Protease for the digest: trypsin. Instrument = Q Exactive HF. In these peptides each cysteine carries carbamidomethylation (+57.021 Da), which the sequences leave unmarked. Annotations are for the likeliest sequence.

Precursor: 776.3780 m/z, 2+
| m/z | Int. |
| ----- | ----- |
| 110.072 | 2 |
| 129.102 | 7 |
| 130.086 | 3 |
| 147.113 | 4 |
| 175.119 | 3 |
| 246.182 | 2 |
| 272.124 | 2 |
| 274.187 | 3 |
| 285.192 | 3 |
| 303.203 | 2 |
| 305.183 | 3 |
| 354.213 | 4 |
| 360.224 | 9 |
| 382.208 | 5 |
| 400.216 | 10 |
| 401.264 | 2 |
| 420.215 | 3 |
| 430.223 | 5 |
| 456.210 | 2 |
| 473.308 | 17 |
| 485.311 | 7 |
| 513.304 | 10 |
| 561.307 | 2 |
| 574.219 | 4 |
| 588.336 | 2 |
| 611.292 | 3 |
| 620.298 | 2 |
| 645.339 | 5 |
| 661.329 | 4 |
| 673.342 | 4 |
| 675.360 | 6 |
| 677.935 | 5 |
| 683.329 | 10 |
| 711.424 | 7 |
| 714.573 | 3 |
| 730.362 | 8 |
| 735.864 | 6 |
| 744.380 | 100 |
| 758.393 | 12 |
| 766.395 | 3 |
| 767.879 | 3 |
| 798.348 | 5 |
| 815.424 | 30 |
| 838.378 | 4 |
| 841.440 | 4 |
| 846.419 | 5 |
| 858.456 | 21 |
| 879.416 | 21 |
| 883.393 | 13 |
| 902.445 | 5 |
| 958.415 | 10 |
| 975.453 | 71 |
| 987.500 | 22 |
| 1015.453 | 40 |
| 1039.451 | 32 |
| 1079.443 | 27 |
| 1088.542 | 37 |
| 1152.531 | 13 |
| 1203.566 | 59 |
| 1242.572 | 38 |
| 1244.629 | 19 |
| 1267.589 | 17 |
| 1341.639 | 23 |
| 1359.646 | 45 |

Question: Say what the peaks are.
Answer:
147.113 → y1
246.182 → y2
303.203 → y3
360.224 → y4
473.308 → y5
588.336 → y6
675.360 → y7
879.416 → y9
1039.451 → y10
1152.531 → y11
1267.589 → y12
285.192 → b3
400.216 → b4
513.304 → b5
673.342 → b6
730.362 → b7
1079.443 → b10
129.102 → y1-H2O
130.086 → y1-NH3
815.424 → y9-CH4SO
975.453 → y10-CH4SO
1088.542 → y11-CH4SO
1203.566 → y12-CH4SO
382.208 → b4-H2O
1015.453 → b10-CH4SO
1242.572 → b13-CH4SO
1341.639 → b14-CH4SO
485.311 → a5
645.339 → a6
744.380 → precursor-CH4SO++
767.879 → precursor-NH3++
272.124 → GVD internal

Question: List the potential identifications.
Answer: KGVDICGM[Oxidation]SDLGGVK
Est. probability: 99%

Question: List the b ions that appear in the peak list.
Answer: b3, b4, b5, b6, b7 and b10.

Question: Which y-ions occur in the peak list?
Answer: y1, y2, y3, y4, y5, y6, y7, y9, y10, y11 and y12.